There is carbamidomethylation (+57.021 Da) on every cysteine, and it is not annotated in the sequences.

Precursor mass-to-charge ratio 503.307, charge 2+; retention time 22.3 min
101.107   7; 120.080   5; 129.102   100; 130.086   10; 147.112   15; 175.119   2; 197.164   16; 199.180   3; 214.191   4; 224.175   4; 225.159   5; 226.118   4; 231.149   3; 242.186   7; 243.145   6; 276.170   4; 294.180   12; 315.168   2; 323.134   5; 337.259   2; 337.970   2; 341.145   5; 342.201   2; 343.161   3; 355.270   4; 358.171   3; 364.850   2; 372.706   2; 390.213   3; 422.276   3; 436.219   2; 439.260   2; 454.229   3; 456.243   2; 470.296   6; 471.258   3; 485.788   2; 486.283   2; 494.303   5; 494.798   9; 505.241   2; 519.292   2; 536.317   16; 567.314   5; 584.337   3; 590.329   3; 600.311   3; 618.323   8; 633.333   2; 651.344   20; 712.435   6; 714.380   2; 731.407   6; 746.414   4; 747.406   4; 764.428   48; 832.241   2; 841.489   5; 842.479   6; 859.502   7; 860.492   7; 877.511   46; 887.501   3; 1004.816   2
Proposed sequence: KLIDNKFK
Assignment confidence: 99%
Modified residues: none | Theoretical neutral mass: 1004.6019 Da | Explained intensity: 83% | Bonds covered: 7 of 7 | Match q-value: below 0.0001 | Source protein: DUF4836 family protein (Fjoh_0954, A5FLD8) | Residues: 584-591 | Observed mass: 1004.599 Da
Peak assignments:
ion	m/z
y1	147.112
y2	294.180
y3	422.276
y4	536.317
y5	651.344
y6	764.428
y7	877.511
y7^2	439.260
b2	242.186
b3	355.270
b4	470.296
b5	584.337
b6	712.435
b7	859.502
y1-H2O	129.102
y1-NH3	130.086
y2-H2O	276.170
y4-NH3	519.292
y5-H2O	633.333
y6-H2O	746.414
y6-NH3	747.406
y7-NH3	860.492
b2-H2O	224.175
b2-NH3	225.159
b3-H2O	337.259
b5-NH3	567.314
b7-H2O	841.489
b7-NH3	842.479
a1	101.107
a2	214.191
parent-H2O^2	494.303
parent-NH3^2	494.798
int NK	243.145
int LID	342.201
int IDN	343.161
int DNK	358.171
int NKF	390.213
int LIDN	456.243
int IDNK	471.258
int DNKF	505.241
imm F	120.080

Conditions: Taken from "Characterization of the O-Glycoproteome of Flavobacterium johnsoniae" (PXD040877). Species of origin: Flavobacterium johnsoniae UW101. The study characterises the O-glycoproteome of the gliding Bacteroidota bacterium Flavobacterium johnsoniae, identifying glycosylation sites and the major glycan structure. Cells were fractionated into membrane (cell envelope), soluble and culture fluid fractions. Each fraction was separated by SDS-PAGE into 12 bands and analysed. Sample details: strain: UW101; extract: SDS-PAGE gel bands, trypsin digest. The peptides come from proteins digested with trypsin. Mass spectrometer: Orbitrap Fusion Lumos.